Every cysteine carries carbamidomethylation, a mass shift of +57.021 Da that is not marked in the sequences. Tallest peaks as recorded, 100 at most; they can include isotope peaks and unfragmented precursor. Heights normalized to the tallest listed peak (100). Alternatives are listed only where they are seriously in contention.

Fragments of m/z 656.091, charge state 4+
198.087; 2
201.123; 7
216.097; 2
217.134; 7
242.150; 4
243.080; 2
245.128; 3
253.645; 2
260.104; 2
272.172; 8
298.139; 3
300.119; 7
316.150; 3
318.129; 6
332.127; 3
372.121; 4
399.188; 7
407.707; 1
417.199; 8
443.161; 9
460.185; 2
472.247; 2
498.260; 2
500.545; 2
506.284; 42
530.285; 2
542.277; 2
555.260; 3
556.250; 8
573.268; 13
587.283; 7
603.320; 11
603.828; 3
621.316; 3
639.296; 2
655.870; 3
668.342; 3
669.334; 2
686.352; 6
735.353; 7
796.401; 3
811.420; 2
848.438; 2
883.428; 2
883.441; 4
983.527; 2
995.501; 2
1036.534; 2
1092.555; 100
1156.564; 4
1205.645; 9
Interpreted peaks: [(272.172, "y2 +PR"), (506.284, "y4 +PH"), (253.645, "y4 2+"), (621.316, "y5 +D"), (735.353, "y6 +N"), (848.438, "y7 +L"), (995.501, "y8 +F"), (498.260, "y8 2+"), (1092.555, "y9 +P"), (1205.645, "y10 +L"), (603.320, "y10 2+"), (811.420, "y14 2+"), (260.104, "b2 +QM"), (460.185, "b4 +EA"), (573.268, "b5 +L"), (686.352, "b6 +L"), (245.128, "y4-NH3 2+"), (243.080, "b2-NH3"), (372.121, "b3-NH3"), (443.161, "b4-NH3"), (555.260, "b5-H2O"), (556.250, "b5-NH3"), (668.342, "b6-H2O"), (669.334, "b6-NH3"), (796.401, "b7-H2O"), (883.428, "b8-H2O"), (198.087, "internal QS-H2O"), (201.123, "internal VT"), (216.097, "internal QS"), (242.150, "internal LQ"), (298.139, "internal VTD-H2O"), (300.119, "internal TDT-H2O"), (316.150, "internal VTD"), (318.129, "internal TDT"), (332.127, "internal MEA"), (417.199, "internal VTDT"), (587.283, "internal PFLND")]
Proposed peptide: QMEALLQSVTDTVLPFLNDPHPR
Estimated probability: 99%
Mods: none | Chemical formula: C116H185N31O36S | Bond coverage: 13 of 22 | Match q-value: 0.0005 | Protein's organism: Nematostella vectensis

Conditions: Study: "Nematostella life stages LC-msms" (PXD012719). Organism of origin: Nematostella vectensis. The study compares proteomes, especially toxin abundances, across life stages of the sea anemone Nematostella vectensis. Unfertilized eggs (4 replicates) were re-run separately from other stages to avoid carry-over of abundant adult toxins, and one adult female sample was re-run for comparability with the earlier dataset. Digestion: trypsin. Source instrument: Q Exactive. Multiply charged fragments may be listed at their singly charged m/z, since the data were charge-deconvoluted.